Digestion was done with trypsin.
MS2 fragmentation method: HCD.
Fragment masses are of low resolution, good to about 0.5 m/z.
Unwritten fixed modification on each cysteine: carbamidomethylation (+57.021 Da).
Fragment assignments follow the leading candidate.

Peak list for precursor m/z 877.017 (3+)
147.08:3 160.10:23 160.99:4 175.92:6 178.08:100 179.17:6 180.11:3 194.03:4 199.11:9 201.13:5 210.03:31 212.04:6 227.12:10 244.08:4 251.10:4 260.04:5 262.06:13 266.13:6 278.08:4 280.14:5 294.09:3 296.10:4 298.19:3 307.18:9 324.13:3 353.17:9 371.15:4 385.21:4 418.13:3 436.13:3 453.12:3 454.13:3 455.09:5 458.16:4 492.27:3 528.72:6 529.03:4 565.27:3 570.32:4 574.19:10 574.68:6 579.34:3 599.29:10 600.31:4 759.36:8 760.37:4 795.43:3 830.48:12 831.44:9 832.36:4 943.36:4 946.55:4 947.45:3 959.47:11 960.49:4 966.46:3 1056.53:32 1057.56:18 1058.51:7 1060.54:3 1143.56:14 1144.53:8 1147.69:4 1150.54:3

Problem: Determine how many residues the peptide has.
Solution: The peptide is 23 residues long.

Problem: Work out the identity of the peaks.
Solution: y2 = 307.18 | y4 = 599.29 | y5 = 759.36 | y6 = 830.48 | y7 = 959.47 | y8 = 1056.53 | y9 = 1143.56 | b2 = 227.12 | b5 = 492.27 | b6 = 579.34 | b8 = 795.43 | a2 = 199.11 | y4 M+1 = 600.31 | y5 M+1 = 760.37 | y7 M+1 = 960.49 | y9 M+1 = 1144.53

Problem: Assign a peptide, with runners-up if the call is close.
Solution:
* PEPPASSEM(+15.99)DDNSLSPEACYECK (prob. 0.98)

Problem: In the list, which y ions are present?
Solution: y2, y4, y5, y6, y7, y8 and y9.